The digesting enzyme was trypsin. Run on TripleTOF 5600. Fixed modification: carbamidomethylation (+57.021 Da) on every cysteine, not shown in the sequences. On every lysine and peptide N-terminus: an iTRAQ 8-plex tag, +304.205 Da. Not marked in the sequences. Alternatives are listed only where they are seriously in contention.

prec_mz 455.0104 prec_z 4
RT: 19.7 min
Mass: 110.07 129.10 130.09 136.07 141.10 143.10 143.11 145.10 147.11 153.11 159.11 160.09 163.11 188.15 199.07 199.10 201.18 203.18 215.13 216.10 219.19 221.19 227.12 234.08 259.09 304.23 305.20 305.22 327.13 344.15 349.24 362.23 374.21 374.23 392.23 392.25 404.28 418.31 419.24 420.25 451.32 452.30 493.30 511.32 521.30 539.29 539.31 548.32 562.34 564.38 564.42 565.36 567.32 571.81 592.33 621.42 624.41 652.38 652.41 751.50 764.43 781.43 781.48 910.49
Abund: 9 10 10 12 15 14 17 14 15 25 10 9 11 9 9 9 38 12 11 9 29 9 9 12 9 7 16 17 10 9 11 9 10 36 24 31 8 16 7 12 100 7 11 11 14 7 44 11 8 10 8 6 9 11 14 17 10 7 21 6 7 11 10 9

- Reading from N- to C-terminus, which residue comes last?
  Lysine (K)

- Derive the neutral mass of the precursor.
  Subtract 1.00728 from the m/z and multiply the result by 4: 1816.012 Da.

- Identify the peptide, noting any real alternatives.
  * SFIEESQAGIK: confident

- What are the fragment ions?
  451.32,y1
621.42,y3
392.25,b1
539.31,b2
652.41,b3
781.43,b4
910.49,b5
521.30,b2-H2O
511.32,a2
624.41,a3

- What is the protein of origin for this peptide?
  K Homology domain-containing protein (Ahy_A09g042730, A0A444XRP0), residues 146 to 156 (shared; other genes: 1).

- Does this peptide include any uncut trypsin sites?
  No missed sites.

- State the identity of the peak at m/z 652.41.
  The identity of the m/z 652.41 peak is b3: the first 3 residues (SFI), charge 1+.